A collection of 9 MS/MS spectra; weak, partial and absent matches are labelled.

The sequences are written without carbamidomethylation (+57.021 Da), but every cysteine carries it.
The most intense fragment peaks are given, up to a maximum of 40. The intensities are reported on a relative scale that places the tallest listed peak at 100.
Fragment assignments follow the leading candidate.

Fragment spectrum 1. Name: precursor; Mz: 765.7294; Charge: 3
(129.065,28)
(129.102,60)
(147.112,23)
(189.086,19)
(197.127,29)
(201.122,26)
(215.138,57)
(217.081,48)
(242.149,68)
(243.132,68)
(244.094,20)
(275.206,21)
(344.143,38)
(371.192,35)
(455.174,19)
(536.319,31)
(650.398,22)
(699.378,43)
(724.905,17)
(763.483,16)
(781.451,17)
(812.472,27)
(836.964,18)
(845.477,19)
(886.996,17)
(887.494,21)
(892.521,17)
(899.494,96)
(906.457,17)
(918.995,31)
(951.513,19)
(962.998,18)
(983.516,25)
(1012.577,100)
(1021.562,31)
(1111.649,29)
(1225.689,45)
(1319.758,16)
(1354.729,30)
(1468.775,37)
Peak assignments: 147.11 y1; 650.40 y5; 763.48 y6; 892.52 y7; 1021.56 y8; 1319.76 y11; 724.91 y12 2+; 781.45 y13 2+; 845.48 y14 2+; 919.00 y15 2+; 983.52 y16 2+; 217.08 b2; 129.10 y1-H2O; 836.96 y14-NH3 2+; 887.00 y15-CH4SO 2+; 951.51 y16-CH4SO 2+; 189.09 a2; 371.19 internal QIE; 887.49 y15-CH4SO 2+ isotope
Peptide matches: {"TDLEM(+15.99)QIEGLKEELAYLK(+27.99)K": 0.35, "none of these": 0.65}

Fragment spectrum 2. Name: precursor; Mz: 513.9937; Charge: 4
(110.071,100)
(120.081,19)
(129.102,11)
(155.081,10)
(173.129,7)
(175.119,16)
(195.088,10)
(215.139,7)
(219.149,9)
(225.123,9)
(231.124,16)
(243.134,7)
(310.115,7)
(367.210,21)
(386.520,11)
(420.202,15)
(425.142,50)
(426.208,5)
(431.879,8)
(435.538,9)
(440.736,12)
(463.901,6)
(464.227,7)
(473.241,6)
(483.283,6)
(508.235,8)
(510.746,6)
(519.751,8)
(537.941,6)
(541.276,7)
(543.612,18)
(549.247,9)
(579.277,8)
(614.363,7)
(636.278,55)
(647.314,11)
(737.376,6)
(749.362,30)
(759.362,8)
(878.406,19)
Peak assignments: 175.12 y1; 420.20 y3; 549.25 y4; 636.28 y5; 749.36 y6; 878.41 y7; 508.24 y8 2+; 543.61 y13 3+; 195.09 b2; 310.12 b3; 425.14 b4; 519.75 b9 2+; 435.54 b11 3+; 510.75 b9-H2O 2+; 579.28 b10-H2O 2+; 215.14 internal EI-CO; 225.12 internal EI-H2O; 243.13 internal EI; 367.21 internal TKH; 110.07 imm(H)
Peptide matches: {"HGDDLRN(+0.98)TKHEISEMNR": 0.85, "HGDDLR(+0.98)NTKHEISEMNR": 0.05}
Modified residues: deamidation on N7; Precursor error: +0.7 ppm; Intensity explained: 70%; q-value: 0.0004

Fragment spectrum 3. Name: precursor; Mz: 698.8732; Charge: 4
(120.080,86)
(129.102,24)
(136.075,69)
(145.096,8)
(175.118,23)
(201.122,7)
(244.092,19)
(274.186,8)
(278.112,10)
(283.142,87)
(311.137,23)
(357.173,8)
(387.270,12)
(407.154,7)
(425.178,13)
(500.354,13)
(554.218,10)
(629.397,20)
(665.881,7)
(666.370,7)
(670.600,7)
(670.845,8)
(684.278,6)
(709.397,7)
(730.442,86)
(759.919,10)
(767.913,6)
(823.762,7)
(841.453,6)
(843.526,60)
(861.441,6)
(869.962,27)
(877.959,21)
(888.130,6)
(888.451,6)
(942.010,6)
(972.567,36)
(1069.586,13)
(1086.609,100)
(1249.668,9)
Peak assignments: 175.12 y1; 665.88 y11 2+; 709.40 y12 2+; 759.92 y13 2+; 841.45 y14 2+; 869.96 y15 2+; 670.60 y23 4+; 888.45 b16 2+; 861.44 y15-NH3 2+; 120.08 imm(F); 136.08 imm(Y)
Peptide matches: {"LP(+15.99)NDLEDLKGYTSLSLFLQRPNSR": 0.30, "none of these": 0.70}

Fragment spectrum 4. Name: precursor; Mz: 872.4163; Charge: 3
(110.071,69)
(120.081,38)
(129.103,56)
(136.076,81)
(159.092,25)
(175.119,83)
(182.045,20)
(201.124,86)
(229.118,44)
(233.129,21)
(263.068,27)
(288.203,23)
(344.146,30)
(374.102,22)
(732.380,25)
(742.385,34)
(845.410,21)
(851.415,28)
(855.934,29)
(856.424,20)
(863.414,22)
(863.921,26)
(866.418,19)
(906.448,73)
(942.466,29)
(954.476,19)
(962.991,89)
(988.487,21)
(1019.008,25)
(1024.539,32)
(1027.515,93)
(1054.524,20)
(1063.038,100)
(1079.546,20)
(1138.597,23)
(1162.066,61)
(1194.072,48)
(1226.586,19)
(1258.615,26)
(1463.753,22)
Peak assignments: no ion series assigned
Peptide matches: no confident match

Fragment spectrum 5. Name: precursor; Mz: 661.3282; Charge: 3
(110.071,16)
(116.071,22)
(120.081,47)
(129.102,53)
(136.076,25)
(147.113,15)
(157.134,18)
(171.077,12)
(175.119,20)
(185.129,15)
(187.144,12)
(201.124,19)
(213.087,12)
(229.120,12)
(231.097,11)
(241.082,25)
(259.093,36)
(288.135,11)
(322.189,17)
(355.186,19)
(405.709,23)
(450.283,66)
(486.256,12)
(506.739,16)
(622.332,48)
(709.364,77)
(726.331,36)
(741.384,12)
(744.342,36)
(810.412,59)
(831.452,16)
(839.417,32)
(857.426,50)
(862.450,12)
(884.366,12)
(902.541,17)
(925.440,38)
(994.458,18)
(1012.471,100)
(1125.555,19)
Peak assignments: 147.11 y1; 450.28 y3; 622.33 y5; 709.36 y6; 355.19 y6 2+; 810.41 y7; 405.71 y7 2+; 925.44 y8; 1012.47 y9; 506.74 y9 2+; 1125.56 y10; 741.38 y13 2+; 862.45 y15 2+; 259.09 b2; 744.34 b6; 857.43 b7; 129.10 y1-H2O; 994.46 y9-H2O; 241.08 b2-H2O; 726.33 b6-H2O; 839.42 b7-H2O; 116.07 a1; 231.10 a2; 201.12 internal IS; 229.12 internal DL; 486.26 internal DLEK; 120.08 imm(F)
Peptide matches: {"(+42.01)-TDLEKDIISDTSGDFRK": 0.90}
Modified residues: acetylation on the N-terminus; Precursor error: -0.6 ppm; Intensity explained: 82%; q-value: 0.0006

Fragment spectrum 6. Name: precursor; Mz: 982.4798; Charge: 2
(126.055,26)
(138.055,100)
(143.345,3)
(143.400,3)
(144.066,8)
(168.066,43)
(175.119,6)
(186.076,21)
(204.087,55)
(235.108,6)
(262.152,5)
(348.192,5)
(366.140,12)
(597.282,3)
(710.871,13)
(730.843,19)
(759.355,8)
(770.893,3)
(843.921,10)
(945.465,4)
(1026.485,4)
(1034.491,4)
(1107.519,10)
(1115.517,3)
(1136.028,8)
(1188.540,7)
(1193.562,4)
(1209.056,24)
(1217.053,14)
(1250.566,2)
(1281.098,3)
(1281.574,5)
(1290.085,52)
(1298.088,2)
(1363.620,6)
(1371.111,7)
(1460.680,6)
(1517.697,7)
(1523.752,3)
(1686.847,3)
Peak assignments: 175.12 y1; 262.15 y2; 1193.56 y12; 597.28 y12 2+; 1363.62 y14; 1460.68 y15; 730.84 y15 2+; 1517.70 y16; 759.36 y16 2+; 235.11 b2; 348.19 b3
Peptide matches: {"SFIVGPP(+15.99)GPP(+15.99)GPQGPP(+15.99)GDSR": 0.30, "none of these": 0.70}

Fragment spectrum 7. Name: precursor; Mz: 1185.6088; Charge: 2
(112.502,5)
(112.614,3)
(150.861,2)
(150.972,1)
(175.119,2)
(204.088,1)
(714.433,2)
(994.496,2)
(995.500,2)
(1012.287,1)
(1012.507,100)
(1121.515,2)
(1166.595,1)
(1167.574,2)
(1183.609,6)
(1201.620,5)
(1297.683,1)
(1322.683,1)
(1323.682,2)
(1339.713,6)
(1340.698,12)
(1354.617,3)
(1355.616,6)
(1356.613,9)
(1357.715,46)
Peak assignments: 175.12 y1; 1012.51 b8; 1340.70 b11; 994.50 b8-H2O; 995.50 b8-NH3; 1322.68 b11-H2O; 1323.68 b11-NH3
Peptide matches: {"YEHELALRQTVEADVN(+0.98)GLRR": 0.35, "YEHELALRQTVEADVNGLRR as its M+1 isotope": 0.10, "none of these": 0.55}

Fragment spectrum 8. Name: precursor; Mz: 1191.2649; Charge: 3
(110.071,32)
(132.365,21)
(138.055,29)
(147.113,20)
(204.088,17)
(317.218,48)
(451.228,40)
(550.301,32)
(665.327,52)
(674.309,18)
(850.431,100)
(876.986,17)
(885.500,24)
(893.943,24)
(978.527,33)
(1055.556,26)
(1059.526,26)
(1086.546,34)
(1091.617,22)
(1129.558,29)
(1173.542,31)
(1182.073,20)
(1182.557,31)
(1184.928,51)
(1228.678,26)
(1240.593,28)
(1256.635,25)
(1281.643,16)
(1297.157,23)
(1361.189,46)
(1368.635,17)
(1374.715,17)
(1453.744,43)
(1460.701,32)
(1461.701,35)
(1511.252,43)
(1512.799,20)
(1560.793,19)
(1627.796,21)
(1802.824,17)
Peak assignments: 147.11 y1; 317.22 y3; 850.43 y8; 978.53 y9; 1091.62 y10; 1228.68 y11; 1512.80 y14; 885.50 y16 2+; 1256.64 y22 2+; 1374.72 y24 2+; 1453.74 y26 2+; 1511.25 y27 2+; 1560.79 y28 2+; 1086.55 y29 3+; 1129.56 y30 3+; 451.23 b4; 550.30 b5; 665.33 b6; 1059.53 b10; 674.31 b12 2+; 1460.70 b13; 1240.59 b22 2+; 1361.19 b24 2+; 1627.80 b29 2+; 876.99 y16-NH3 2+; 1297.16 y23-H2O 2+; 1184.93 p-H2O 3+; 110.07 imm(H); 1461.70 b13 isotope
Peptide matches: {"ALEHVDGTHVCQLPEDQ(+0.98)KGNIHLKPSFSDGLK as its M+1 isotope": 0.35, "ALEHVDGTHVCQ(+0.98)LPEDQKGNIHLKPSFSDGLK as its M+1 isotope": 0.25, "ALEHVDGTHVCQLPEDQKGN(+0.98)IHLKPSFSDGLK as its M+1 isotope": 0.20, "none of these": 0.20}

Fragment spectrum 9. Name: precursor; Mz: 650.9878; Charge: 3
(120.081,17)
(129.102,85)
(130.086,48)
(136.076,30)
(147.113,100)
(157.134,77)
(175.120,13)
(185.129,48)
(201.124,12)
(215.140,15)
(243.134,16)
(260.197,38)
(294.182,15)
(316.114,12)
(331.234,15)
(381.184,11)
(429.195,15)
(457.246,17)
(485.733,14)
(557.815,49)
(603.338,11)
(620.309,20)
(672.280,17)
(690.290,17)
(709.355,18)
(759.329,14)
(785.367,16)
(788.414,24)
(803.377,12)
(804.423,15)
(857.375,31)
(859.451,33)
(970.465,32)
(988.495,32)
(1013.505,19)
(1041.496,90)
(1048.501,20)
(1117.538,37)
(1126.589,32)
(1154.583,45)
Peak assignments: 147.11 y1; 294.18 y2; 457.25 y3; 620.31 y4; 804.42 y6; 1048.50 y8; 690.29 b6; 803.38 b7; 129.10 y1-H2O; 130.09 y1-NH3; 672.28 b6-H2O; 785.37 b7-H2O; 316.11 internal DEA; 429.20 internal DEAI; 120.08 imm(F); 136.08 imm(Y)
Peptide matches: {"ETKDTDIVDEAIYYFK as its M+1 isotope": 0.90}
Modified residues: none; Intensity explained: 39%

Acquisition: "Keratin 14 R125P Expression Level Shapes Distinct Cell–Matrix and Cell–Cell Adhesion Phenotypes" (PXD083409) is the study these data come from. Organism: Homo sapiens. Digestion was done with trypsin. The mass spectrometer used for acquisition was Q Exactive HF.